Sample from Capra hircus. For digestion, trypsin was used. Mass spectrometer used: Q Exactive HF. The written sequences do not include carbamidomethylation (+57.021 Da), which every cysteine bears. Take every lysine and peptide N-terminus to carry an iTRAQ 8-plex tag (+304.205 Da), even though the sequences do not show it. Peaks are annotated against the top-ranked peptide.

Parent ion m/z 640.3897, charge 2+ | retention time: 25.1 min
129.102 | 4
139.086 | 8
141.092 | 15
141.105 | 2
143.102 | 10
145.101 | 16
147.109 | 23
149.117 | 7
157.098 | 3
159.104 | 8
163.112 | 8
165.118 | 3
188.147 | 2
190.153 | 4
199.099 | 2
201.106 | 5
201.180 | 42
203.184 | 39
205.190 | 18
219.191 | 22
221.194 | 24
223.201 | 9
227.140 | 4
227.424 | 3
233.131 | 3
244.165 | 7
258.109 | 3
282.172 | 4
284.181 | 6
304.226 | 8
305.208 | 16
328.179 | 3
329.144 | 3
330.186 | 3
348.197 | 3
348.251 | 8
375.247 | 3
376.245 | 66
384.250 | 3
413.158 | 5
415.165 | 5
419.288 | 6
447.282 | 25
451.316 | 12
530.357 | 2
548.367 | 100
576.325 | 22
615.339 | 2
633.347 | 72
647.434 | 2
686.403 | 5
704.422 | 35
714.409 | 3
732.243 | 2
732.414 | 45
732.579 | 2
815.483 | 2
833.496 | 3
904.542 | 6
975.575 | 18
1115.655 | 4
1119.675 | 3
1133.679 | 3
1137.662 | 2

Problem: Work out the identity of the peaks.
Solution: [(129.102, "int. GV-CO"), (157.098, "int. GV"), (305.208, "cleaved tag"), (348.251, "a1+"), (376.245, "b1+"), (419.288, "a2+"), (447.282, "b2+"), (451.316, "y1+"), (530.357, "y2-H2O+"), (548.367, "y2+"), (576.325, "b3+"), (615.339, "b4-H2O+"), (633.347, "b4+"), (647.434, "y3+"), (704.422, "a5+"), (714.409, "b5-H2O+"), (732.414, "b5+"), (815.483, "y5-H2O+"), (833.496, "y5+"), (904.542, "y6+")]

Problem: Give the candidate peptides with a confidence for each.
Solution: AAEGVPK (99%)

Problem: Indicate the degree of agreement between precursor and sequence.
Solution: Compared with the calculated m/z (640.3951), the error amounts to -8.5 ppm.

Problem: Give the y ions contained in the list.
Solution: y1, y2, y3, y5 and y6.

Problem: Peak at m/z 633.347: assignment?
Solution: m/z 633.347 represents b4+, namely the first 4 residues (AAEG), charge 1+.

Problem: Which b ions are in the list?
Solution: b1, b2, b3, b4 and b5.